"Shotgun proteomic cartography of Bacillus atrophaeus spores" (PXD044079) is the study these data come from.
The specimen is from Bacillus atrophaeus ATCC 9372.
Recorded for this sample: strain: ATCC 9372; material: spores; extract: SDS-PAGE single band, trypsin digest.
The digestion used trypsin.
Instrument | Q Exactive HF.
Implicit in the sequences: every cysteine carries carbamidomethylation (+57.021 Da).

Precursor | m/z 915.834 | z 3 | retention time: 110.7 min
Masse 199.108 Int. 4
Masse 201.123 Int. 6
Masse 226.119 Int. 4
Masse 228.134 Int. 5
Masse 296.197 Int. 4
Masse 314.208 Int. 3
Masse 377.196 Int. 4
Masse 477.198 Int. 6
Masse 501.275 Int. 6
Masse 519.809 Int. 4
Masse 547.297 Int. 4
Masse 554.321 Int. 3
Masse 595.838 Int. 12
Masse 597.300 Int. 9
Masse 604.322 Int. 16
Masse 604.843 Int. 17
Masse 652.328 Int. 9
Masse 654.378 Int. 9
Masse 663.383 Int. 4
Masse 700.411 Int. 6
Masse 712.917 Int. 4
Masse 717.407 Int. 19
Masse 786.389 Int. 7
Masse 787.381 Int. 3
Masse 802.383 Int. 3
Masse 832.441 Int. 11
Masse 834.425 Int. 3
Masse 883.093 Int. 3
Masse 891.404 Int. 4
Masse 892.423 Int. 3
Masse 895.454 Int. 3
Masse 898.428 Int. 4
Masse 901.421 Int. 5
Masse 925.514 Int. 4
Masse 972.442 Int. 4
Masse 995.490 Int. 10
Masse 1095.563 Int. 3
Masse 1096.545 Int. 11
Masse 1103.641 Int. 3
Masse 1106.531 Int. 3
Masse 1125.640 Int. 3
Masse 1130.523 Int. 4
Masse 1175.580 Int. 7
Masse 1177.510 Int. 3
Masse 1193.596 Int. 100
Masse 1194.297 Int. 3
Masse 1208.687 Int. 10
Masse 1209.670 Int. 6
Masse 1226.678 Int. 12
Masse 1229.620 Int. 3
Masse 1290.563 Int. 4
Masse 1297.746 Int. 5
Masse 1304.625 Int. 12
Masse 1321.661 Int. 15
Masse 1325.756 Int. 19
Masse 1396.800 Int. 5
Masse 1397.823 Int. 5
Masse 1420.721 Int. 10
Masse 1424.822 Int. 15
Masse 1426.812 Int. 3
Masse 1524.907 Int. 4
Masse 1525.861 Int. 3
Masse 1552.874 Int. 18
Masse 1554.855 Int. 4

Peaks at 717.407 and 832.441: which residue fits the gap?
The observed gap, 115.034, agrees with the residue mass of aspartate (D), 115.027.

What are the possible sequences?
LSLMVRPQLSTVVQPTYDIGAVAMR
Confidence in the match: very strong
Alternative assignments: n/a

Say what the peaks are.
1193.596 [y11], 717.407 [y7], 1325.756 [b12], 1552.874 [b14], 604.843 [b11-H2O 2+], 604.322 [y6], 1321.661 [y12], 1424.822 [b13], 1304.625 [y12-NH3], 1226.678 [b11], 832.441 [y8], 1096.545 [y10], 995.490 [y9], 1420.721 [y13], 1208.687 [b11-H2O], 654.378 [b12-H2O 2+], 597.300 [y11 2+], 652.328 [y12-H2O 2+], 1175.580 [y11-H2O], 700.411 [b6], 477.198 [PTYD internal], 1209.670 [b11-NH3], 201.123 [b2], 228.134 [VQ internal], 296.197 [b3-H2O], 925.514 [b8], 226.119 [PQ internal], 377.196 [y3], 199.108 [PT internal], 712.917 [b13 2+], 519.809 [b9 2+], 547.297 [y5], 663.383 [b12 2+], 554.321 [b10-H2O 2+], 1125.640 [b10], 314.208 [b3]

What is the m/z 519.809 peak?
m/z 519.809 is b9 2+: the first 9 residues (LSLMVRPQL), charge 2+.

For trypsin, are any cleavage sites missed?
Zero missed sites.

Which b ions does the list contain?
b2, b3, b6, b8, b9, b10, b11, b12, b13 and b14.